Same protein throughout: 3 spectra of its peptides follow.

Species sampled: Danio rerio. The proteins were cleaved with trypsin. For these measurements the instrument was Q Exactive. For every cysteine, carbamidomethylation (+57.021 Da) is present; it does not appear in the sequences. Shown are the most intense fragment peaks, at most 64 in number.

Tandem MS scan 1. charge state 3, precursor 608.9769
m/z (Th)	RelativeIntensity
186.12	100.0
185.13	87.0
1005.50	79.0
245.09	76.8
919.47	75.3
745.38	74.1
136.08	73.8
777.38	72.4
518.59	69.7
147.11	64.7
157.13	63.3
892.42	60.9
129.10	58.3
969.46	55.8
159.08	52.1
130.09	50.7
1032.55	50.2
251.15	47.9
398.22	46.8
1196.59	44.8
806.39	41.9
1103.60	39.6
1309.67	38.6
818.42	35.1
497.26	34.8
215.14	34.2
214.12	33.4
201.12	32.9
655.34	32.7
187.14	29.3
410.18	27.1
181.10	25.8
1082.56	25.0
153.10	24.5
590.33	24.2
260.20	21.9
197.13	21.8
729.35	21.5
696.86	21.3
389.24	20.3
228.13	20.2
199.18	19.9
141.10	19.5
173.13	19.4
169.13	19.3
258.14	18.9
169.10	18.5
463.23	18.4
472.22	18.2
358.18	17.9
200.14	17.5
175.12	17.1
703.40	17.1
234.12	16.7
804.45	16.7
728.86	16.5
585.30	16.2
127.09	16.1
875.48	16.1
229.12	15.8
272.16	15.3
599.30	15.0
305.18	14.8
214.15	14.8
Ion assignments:
129.10 → y1-H2O
130.09 → y1-NH3
136.08 → immonium Y
147.11 → y1
159.08 → b2
186.12 → y2-H2O
272.16 → b3
305.18 → y3
358.18 → LPM[Oxidation] internal
472.22 → PM[Oxidation]IN internal
518.59 → y13+++
585.30 → PM[Oxidation]INL internal
590.33 → y5
655.34 → y11++
696.86 → y12-CH4SO++
728.86 → y12++
729.35 → y12++ iso1
745.38 → y13-CH4SO++
777.38 → y13++
806.39 → y7
969.46 → y8
1196.59 → y10
1309.67 → y11
What it could be:
1. TGLPM[Oxidation]INLYTDRETGK (prob. 0.99)

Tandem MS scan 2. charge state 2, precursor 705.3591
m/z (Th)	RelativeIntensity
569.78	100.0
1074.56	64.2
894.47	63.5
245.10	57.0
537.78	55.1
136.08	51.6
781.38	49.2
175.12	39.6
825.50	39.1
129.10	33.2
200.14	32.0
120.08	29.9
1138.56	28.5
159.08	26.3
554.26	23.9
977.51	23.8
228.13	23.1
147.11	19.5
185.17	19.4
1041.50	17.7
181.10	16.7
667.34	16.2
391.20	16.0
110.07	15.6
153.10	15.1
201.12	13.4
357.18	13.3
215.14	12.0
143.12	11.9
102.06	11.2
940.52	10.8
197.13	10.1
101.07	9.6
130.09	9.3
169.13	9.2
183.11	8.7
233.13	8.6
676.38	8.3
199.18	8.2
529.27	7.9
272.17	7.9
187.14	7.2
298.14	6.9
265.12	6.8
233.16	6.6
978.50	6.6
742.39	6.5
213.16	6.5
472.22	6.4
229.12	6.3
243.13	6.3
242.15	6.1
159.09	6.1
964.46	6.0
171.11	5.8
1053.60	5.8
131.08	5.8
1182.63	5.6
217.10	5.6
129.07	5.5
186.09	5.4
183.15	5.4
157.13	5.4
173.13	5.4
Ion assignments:
131.08 → a2
136.08 → immonium Y
159.08 → b2
175.12 → y1
391.20 → y3
472.22 → PM[Oxidation]IN internal
537.78 → y9-CH4SO++
554.26 → y4
569.78 → y9++
667.34 → y5
781.38 → y6
894.47 → y7
977.51 → y8-CH4SO
1041.50 → y8
1074.56 → y9-CH4SO
1138.56 → y9
What it could be:
1. TGLPM[Oxidation]INLYTDR (prob. 0.99)

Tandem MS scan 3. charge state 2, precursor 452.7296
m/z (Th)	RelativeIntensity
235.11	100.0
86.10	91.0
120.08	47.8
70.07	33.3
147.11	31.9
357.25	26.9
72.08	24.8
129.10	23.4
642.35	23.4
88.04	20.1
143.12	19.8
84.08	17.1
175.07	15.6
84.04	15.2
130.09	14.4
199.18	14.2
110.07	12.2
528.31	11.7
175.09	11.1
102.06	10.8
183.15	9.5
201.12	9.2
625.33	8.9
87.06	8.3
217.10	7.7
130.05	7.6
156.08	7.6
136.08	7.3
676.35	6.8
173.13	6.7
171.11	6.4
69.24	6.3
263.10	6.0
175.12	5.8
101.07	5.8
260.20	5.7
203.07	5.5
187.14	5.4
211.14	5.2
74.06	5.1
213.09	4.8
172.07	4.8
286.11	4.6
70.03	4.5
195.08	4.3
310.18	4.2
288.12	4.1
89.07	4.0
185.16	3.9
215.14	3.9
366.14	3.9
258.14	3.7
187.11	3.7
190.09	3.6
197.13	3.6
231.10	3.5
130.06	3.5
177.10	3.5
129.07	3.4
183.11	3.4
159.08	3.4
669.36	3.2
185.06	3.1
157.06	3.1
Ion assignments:
70.07 → immonium P
84.08 → immonium K-NH3
86.10 → immonium L/I
87.06 → immonium N
88.04 → a1
120.08 → immonium F
129.10 → y1-H2O
130.09 → y1-NH3
147.11 → y1
172.07 → NG internal
183.15 → PI-CO internal
211.14 → PI internal
235.11 → a2
260.20 → y2
263.10 → b2
286.11 → NGN internal
357.25 → y3
528.31 → y5
625.33 → y6-NH3
642.35 → y6
What it could be:
1. DFNGNPIK (prob. 0.99)

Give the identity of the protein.
RNA-binding protein FUS (fus, F1R0M4).

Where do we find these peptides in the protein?
TGLPMINLYTDR (331-342), TGLPMINLYTDRETGK (331-346), DFNGNPIK (372-379).

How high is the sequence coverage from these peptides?
A total of 24 of 541 residues (4%).